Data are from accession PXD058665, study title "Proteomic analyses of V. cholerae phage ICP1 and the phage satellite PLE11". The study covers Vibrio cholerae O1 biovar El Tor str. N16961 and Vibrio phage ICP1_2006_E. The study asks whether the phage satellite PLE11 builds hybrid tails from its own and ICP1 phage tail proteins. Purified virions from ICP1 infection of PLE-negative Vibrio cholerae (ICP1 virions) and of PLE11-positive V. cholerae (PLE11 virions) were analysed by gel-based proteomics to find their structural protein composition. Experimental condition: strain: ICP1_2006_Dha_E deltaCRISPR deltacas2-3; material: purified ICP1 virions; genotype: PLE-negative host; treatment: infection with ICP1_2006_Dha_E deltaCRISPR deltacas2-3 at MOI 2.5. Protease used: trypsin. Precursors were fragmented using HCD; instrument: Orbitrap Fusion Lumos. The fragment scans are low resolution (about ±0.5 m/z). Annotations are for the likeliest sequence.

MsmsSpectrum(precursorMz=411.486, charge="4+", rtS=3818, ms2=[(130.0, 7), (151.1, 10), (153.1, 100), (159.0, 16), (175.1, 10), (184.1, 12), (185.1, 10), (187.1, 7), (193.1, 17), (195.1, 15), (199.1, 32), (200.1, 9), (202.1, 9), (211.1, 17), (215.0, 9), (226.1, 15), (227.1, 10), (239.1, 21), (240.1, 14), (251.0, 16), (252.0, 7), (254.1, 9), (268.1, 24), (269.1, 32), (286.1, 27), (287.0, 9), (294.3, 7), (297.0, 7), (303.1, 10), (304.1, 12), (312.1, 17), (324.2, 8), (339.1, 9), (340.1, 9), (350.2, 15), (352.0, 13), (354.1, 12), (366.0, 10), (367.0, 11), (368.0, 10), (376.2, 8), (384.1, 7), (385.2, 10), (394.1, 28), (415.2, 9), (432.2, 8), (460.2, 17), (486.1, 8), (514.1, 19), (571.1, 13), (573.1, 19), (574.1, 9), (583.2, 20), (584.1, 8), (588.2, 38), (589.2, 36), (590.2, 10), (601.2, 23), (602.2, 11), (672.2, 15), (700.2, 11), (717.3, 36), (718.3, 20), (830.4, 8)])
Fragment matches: y2 +RK 303.1; y3 +E 432.2; y5 +GV 588.2; y6 +E 717.3; y7 +I 830.4; b2 +ER 286.1; b3 +V 385.2; b3(2+) 193.1; b4 +E 514.1; b5 +S 601.2; b6 +V 700.2; y1-17 130.0; y3-17 415.2; b2-18 268.1; b2-17 269.1; b5-18 583.2; b5-18+i 584.1; b5+i 602.2; y6+i 718.3
Peptide: ERVESVLIEGVERK
Certainty: 99%
Mods: none
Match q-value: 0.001
Observed mass: 1641.915 Da